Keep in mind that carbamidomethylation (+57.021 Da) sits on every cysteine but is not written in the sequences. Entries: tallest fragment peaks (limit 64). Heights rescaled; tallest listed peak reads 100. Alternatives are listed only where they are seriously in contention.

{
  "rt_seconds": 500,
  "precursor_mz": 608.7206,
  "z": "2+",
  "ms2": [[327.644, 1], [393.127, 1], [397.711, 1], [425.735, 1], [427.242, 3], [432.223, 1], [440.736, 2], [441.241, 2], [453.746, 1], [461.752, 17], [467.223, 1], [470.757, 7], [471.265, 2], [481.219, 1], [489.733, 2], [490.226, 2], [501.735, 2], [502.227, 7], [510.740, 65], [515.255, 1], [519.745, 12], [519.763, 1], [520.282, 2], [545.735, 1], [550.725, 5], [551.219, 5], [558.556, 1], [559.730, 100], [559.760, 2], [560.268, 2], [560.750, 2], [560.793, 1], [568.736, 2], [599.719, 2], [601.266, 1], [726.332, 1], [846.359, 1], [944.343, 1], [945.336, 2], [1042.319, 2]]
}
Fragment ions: [(393.127, "b3-H3PO4"), (559.730, "precursor-H3PO4^2"), (599.719, "precursor-H2O^2"), (726.332, "y5"), (944.343, "b7-H3PO4"), (1042.319, "b7")]
Sequence: S(+79.97)RS(+79.97)LS(+79.97)RDR, probability 35%
Observed mass: 1215.427 Da

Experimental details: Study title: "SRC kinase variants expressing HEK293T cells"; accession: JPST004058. Sample origin: Homo sapiens. Experimental condition: strain: HEK293T; material: cell lysate; extract: TiO2 phosphopeptide enrichment; genotype: GFP only (control). The proteins were cleaved with trypsin.